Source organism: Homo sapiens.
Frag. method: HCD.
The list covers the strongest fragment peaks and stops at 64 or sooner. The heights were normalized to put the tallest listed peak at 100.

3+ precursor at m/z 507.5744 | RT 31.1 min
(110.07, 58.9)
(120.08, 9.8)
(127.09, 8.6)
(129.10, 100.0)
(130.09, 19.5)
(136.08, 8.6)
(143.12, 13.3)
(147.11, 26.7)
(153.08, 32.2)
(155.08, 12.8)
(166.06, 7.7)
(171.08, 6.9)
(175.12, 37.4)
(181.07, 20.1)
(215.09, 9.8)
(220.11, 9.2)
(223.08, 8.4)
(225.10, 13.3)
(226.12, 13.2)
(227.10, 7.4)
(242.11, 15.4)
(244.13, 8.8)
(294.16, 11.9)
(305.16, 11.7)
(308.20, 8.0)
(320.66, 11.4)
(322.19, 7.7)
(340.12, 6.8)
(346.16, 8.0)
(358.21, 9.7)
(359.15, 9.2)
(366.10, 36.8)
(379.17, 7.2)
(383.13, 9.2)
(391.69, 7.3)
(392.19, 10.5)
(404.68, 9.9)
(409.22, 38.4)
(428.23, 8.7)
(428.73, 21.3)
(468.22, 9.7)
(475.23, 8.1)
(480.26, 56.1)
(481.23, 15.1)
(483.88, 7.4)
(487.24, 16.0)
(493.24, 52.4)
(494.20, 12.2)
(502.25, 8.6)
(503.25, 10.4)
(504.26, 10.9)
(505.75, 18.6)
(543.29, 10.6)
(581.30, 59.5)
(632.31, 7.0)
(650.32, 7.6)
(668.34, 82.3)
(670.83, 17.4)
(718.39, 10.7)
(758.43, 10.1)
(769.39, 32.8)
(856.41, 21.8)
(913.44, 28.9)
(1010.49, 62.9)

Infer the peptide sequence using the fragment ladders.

Precursor record: m/z 507.5744 | charge 3+ | neutral mass 1519.701 Da.

With water plus a proton (19.018) as the starting point, the y ladder from the C-terminus reads:
y1 175.12: +156.10 = R
y2 322.19: +147.07 = F
y3 409.22: +87.03 = S
y4 480.26: +71.04 = A
y5 581.30: +101.04 = T
y6 668.34: +87.04 = S
y7 769.39: +101.05 = T
y8 856.41: +87.02 = S
y9 913.44: +57.03 = G
y10 1010.49: +97.05 = P
Mass difference, last y ion to MH+: 510.22 = an unresolved gap

Series: b; read from: N-terminus; start: a proton (1.007):
b1 181.07: +180.06 = H with the terminal +43.01
b3 383.13: +202.06 = a gap consistent with A + M, or D + S

Joining the ladders at b 383.13 and y 1010.49: 128.10 = K

Combined: [Carbamyl]-H(202.06 Da)KPGSTSTASFR. These steps give only the mass of each gap.

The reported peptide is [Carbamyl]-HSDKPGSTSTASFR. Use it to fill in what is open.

SD accounts for the 202.06 gap (calc. 202.059).
The whole peptide comes to 1519.702 Da, against 1519.701 measured.

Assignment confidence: very high, 99%
Peak identities: 110.07 Imm-H, 120.08 Imm-F, 127.09 int PG-CO, 153.08 a1, 155.08 int PG, 175.12 y1, 181.07 b1, 242.11 int PGS, 244.13 int DK, 305.16 y2-NH3, 322.19 y2, 383.13 b3, 392.19 y3-NH3, 409.22 y3, 480.26 y4, 494.20 b4-NH3, 505.75 y10 2+, 581.30 y5, 668.34 y6, 670.83 y13 2+, 769.39 y7, 856.41 y8, 913.44 y9, 1010.49 y10